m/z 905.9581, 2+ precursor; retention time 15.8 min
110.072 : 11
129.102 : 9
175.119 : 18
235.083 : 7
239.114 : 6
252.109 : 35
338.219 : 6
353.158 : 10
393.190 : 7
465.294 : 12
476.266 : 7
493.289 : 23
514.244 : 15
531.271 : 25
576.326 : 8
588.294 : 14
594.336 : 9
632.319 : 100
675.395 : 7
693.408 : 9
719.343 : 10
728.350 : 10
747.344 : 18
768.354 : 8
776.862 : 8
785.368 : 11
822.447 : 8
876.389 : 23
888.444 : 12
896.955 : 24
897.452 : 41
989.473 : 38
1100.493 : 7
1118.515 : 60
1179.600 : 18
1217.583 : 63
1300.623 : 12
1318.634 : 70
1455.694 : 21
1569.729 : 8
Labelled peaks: y1 at 175.119 | y4 at 531.271 | y5 at 632.319 | y6 at 747.344 | y7 at 876.389 | y8 at 989.473 | y9 at 1118.515 | y10 at 1217.583 | y11 at 1318.634 | y12 at 1455.694 | y12 2+ at 728.350 | y13 at 1569.729 | y13 2+ at 785.368 | b4 at 493.289 | b5 at 594.336 | b6 at 693.408 | b7 at 822.447 | b10 at 1179.600 | y4-NH3 at 514.244 | y11-H2O at 1300.623 | y12-H2O 2+ at 719.343 | y13-NH3 2+ at 776.862 | b3-H2O at 338.219 | b4-NH3 at 476.266 | b5-H2O at 576.326 | b6-H2O at 675.395 | a4 at 465.294 | prec-H2O 2+ at 896.955 | prec-NH3 2+ at 897.452 | int(HT) at 239.114 | int(NH) at 252.109 | int(NHT) at 353.158 | H immonium at 110.072
Best hit: KINHTVELEDTPC[+57.0215]VR
Confidence in the match: firm, 99%
Modified residues: carbamidomethylation on C13
Formula: C76H127N23O26S
Precursor error: -1.5 ppm
Cleavages seen: 11 of 14
Source protein: Large ribosomal subunit protein uL30 (rpmD, Q9KP02)
Species: Vibrio cholerae
Stretches of unproven order: K1-I2, P12-V14

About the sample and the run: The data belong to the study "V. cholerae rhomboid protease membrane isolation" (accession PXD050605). The analysed material came from Vibrio cholerae O1 biovar El Tor str. N16961. The sample: strain: N16961; material: membrane fraction; fraction: gel band 10. The peptides come from proteins digested with trypsin. MS/MS acquired on Orbitrap Fusion Lumos.